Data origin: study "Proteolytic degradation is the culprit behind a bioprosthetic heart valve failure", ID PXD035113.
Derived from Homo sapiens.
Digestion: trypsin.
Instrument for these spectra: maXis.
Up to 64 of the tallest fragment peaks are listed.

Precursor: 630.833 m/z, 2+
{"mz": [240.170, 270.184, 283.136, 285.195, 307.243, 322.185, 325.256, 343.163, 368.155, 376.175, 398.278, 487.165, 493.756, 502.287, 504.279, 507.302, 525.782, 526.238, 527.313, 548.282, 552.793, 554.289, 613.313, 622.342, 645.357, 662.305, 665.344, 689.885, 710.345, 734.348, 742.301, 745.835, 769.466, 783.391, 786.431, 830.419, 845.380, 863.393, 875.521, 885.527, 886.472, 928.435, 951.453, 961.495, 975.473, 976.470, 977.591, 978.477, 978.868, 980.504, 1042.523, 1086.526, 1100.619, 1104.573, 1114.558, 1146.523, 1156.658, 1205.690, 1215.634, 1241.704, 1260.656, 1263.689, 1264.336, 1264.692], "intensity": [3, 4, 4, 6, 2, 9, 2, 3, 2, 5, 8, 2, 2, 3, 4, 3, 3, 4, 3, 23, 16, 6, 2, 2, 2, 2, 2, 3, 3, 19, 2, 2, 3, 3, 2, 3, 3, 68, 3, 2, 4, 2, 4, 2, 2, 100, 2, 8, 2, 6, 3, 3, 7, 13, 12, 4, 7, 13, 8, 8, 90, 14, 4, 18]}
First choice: (cam)-VKIEGEPEFR [0.80]
Observed mass: 1259.651 Da
Fragment ions: 285.195 b2, 322.185 y2, 398.278 b3, 527.313 b4, 548.282 y4, 552.793 y9++, 734.348 y6, 845.380 y7-H2O, 863.393 y7, 976.470 y8, 1086.526 b9, 1104.573 y9, 1260.656 precursor